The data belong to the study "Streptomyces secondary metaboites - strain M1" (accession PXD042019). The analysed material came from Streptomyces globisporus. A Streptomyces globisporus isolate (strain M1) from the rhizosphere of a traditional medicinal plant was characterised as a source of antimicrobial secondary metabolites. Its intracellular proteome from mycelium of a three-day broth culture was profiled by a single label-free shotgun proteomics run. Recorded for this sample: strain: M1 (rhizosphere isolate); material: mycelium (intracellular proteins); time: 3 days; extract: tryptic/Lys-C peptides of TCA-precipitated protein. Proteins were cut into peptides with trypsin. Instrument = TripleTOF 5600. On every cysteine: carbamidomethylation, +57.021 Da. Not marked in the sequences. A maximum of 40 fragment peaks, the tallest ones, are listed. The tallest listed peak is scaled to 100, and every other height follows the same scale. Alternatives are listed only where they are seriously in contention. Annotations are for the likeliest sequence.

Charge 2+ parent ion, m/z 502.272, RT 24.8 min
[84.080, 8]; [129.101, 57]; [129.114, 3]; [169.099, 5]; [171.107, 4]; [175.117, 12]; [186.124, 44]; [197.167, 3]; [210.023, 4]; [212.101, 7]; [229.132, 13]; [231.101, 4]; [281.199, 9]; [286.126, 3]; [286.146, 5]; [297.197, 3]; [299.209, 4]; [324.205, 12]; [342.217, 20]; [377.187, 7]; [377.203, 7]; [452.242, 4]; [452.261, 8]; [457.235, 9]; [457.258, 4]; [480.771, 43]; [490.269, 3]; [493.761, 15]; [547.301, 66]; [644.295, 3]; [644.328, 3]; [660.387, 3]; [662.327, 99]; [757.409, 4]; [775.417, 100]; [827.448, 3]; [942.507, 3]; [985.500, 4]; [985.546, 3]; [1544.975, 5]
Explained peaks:
775.42	y7
662.33	y6
547.30	y5
342.22	b3
493.76	precursor-17^2
229.13	b2
324.21	b3-18
175.12	y1
457.24	b4
84.08	immonium K-17
452.26	y8^2
377.20	y3
212.10	b2-17
757.41	y7-18
129.11	immonium R
644.33	y6-18
Top hit: [Carbamyl]-GKLDGIAMR (fair)
Precursor neutral mass: 1002.529 Da